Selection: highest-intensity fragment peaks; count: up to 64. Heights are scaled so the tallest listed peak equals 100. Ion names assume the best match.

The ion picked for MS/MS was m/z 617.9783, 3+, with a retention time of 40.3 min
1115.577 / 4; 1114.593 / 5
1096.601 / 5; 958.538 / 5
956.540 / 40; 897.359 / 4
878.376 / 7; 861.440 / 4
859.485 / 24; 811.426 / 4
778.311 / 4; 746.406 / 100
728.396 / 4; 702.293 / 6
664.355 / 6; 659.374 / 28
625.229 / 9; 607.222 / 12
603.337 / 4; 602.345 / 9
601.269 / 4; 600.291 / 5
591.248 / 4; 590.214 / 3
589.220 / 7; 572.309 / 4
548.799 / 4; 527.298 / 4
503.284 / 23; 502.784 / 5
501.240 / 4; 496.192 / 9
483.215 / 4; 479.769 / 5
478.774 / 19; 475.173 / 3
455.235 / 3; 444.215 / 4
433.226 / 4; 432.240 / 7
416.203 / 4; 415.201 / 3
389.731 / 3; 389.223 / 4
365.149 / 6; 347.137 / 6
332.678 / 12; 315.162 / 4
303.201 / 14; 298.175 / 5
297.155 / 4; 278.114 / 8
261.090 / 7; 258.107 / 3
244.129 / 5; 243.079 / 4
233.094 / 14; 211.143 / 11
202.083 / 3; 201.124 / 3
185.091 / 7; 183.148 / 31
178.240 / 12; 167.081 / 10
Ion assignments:
183.148 internal PI-28
201.124 internal SL
202.083 internal NS
211.143 internal PI
233.094 a(2)
243.079 b(2)-18
244.129 internal SGV
258.107 internal AEG
261.090 b(2)
278.114 internal YN
298.175 internal PIS
303.201 y(3)
432.240 y(4)
478.774 y(10)^2+
503.284 y(5)
548.799 y(12)-18^2+
602.345 y(6)
607.222 b(5)-18
625.229 b(5)
659.374 y(7)
728.396 y(8)-18
746.406 y(8)
778.311 b(7)-17
859.485 y(9)
878.376 b(8)-18
956.540 y(10)
1096.601 y(12)-18
1114.593 y(12)
Top hit: EMYNSLGTPISGVAEGVK 99%
Modified residues: none
Molecular formula: C80H130N20O28S
Monoisotopic mass: 1850.9084 Da
Error: +2.5 ppm
Share of listed intensity explained: 69%
Cleavages seen: 11 of 17
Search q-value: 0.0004
Protein: Allophycocyanin alpha chain (apcA, P59856)
Precursor neutral mass: 1850.913 Da
Order taken from the database: E1-M2, Y3-S5, G7-T8, G16-K18

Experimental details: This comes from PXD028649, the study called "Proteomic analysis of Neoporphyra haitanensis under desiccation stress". Sample from Pyropia haitanensis. The study asks how the intertidal red alga Neoporphyra haitanensis responds at the protein level to desiccation and rehydration cycling. Thalli were air-dried to set relative water contents and then rehydrated. These runs compare fully hydrated thalli with thalli dried to 5% relative water content, using label-free proteomics. Experimental condition: material: thalli; treatment: hydrated (control). Cleavage enzyme: trypsin. Instrument used: Orbitrap Fusion Lumos. Fragmentation used: HCD.